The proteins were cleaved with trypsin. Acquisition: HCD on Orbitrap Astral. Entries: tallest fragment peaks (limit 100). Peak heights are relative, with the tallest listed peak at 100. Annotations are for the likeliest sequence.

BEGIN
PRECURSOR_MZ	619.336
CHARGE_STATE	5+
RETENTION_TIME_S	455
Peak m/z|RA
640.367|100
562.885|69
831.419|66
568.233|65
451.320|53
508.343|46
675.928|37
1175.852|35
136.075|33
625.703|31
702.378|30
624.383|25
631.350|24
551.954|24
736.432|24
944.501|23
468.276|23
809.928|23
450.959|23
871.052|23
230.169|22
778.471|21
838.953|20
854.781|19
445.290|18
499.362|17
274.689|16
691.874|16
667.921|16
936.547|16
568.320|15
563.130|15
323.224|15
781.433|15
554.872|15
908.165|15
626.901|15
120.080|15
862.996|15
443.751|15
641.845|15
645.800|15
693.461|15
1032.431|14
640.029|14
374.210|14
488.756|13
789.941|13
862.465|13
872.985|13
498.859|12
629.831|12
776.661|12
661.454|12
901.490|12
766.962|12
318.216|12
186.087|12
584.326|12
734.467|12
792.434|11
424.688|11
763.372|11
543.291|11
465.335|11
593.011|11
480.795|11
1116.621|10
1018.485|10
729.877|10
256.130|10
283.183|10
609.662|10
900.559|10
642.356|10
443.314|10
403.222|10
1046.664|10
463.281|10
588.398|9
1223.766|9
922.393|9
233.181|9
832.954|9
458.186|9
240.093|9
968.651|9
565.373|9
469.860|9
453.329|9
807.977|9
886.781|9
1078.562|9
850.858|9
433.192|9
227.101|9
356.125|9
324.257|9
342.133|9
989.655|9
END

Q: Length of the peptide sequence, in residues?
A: Residue count: 19.

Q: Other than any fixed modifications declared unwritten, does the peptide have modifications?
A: Yes. To report: a TMTpro tag on the N-terminus, carbamidomethylation on C6, a TMTpro tag on K18 and a TMTpro tag on K19.

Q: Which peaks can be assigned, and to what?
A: 136.075: immonium Y, 450.959: y6+++, 451.320: y1+, 468.276: b1+, 498.859: y3++, 562.885: y4++, 568.233: internal-PPGNSD, 631.350: b2+, 640.029: y12+++, 675.928: y6++, 702.378: b3+, 831.419: b4+, 944.501: b5+

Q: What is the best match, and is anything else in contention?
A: (tmtpro)-YYAELC(cam)APPGNSDPEQLK(tmtpro)K(tmtpro) (confidence 99%)